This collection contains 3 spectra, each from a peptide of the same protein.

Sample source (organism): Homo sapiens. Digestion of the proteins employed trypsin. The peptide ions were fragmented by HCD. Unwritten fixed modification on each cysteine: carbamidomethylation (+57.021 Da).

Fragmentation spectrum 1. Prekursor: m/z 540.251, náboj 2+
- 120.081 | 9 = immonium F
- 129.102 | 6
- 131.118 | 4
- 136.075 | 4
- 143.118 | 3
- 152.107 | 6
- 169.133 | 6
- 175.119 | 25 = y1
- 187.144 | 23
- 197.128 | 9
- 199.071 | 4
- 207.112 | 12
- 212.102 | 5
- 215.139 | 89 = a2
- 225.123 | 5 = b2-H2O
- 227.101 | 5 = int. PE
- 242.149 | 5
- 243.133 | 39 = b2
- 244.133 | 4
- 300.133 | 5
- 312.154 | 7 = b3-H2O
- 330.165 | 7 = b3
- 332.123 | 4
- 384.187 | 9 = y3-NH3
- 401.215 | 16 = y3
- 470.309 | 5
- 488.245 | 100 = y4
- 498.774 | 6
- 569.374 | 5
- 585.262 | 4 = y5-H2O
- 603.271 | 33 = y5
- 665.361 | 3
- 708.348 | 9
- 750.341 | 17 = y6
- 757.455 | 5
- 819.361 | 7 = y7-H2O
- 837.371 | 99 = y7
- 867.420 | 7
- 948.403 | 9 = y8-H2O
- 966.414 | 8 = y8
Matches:
1. LQ[+0.9840]SFDSPER, probability 99%

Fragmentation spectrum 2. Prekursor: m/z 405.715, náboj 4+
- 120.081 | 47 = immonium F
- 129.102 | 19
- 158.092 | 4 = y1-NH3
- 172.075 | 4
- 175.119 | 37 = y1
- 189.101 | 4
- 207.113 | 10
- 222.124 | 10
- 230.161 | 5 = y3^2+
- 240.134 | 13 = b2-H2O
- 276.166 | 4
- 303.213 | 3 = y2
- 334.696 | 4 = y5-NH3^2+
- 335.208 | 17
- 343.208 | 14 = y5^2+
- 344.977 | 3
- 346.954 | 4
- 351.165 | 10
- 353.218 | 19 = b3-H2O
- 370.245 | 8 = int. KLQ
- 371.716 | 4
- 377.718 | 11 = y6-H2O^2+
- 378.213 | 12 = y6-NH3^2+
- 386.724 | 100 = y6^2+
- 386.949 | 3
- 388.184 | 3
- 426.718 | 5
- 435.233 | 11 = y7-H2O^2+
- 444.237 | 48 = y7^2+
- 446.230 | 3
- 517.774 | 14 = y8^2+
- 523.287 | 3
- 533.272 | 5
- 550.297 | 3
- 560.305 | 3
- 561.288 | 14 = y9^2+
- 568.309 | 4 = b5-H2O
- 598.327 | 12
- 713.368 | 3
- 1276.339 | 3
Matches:
1. EKLQSFDSPERKR, probability 99%

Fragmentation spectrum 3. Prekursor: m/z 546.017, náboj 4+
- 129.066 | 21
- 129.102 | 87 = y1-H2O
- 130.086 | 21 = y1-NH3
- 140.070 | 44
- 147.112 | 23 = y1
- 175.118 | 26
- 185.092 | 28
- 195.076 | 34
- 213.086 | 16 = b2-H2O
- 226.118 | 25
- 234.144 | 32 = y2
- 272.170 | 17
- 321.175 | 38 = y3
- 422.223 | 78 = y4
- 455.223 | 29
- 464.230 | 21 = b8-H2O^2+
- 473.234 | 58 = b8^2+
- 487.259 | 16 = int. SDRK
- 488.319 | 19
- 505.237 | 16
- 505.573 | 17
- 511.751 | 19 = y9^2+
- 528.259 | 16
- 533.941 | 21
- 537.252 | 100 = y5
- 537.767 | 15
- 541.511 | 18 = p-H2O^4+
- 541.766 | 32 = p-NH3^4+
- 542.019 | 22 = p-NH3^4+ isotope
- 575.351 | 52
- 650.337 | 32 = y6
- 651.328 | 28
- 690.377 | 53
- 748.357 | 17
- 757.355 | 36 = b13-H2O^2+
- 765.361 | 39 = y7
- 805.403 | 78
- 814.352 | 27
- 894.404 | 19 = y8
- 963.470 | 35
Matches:
1. ETDSDRKLVDKEDIDTSSK, probability 99%

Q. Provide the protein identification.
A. RNA-binding protein 6 (RBM6, P78332).

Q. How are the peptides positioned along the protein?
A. EKLQSFDSPERKR (1018-1030), LQSFDSPER (1020-1028), ETDSDRKLVDKEDIDTSSK (1036-1054).

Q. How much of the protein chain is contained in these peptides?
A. They cover 32 of 1123 residues (3%).